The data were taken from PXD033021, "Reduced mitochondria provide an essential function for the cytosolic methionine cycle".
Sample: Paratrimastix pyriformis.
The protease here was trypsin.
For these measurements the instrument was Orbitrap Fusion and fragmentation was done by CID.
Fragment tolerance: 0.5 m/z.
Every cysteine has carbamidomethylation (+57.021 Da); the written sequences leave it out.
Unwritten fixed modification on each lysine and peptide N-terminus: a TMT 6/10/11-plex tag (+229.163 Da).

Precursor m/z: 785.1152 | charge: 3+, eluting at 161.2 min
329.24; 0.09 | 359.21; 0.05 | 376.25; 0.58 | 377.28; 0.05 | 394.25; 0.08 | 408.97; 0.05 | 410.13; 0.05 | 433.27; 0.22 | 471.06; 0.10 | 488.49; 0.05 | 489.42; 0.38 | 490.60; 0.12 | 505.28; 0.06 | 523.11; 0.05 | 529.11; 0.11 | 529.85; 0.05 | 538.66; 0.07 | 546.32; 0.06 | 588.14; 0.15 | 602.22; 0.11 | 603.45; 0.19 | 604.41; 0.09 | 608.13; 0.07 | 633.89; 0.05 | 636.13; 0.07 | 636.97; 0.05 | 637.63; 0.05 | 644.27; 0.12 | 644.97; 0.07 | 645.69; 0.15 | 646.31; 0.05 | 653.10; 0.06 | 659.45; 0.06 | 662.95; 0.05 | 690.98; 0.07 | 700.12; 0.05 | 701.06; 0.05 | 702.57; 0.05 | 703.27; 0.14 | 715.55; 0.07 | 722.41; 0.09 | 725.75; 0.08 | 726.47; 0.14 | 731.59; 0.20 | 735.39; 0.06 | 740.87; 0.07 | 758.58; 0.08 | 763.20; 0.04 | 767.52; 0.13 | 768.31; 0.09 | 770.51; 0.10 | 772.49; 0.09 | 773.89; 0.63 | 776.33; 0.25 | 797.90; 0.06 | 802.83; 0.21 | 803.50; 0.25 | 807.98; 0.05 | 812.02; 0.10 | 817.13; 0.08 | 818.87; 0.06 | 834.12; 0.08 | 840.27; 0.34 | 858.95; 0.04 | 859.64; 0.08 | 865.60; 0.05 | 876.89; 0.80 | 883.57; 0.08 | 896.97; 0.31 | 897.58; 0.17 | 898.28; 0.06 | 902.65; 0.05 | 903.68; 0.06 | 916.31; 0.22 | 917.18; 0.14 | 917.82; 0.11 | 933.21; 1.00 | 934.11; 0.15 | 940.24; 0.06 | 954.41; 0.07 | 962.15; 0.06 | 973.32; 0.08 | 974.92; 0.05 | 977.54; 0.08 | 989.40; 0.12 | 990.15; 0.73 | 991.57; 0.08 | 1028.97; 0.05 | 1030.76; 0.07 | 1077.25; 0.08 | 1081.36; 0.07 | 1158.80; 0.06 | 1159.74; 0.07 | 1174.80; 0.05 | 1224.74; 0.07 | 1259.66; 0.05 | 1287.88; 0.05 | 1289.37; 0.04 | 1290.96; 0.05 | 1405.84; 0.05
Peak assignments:
ion	m/z
y1 +K	376.25
y2 +L	489.42
y4 +EL	731.59
y6 +TA	903.68
y13++	834.12
b1 +E	359.21
b10	1174.80
b10++	588.14
b11 +I	1287.88
b11++	644.27
b12++ +Y	725.75
b13++ +T	776.33
b14++ +A	812.02
b15++ +E	876.89
b16++ +L	933.21
b6-H2O	770.51
b13-H2O++	767.52
y5 or b14-H2O++	802.83
y1 isotope	377.28
y2 isotope	490.60
Proposed sequence: EVGDGTTSVVIYTAELLK
Probability correct: 90%
PTMs: only the fixed ones; Chemical formula: C100[13C]8H179N21[15N]2O34; Monoisotopic mass: 2352.3194 Da; Precursor mass error: +1.9 ppm; Share of listed intensity explained: 36%; Bond coverage: 10 of 17; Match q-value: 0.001; Taxon: Paratrimastix pyriformis; Order not fixed by the main ion series: V2-G5, T6-V10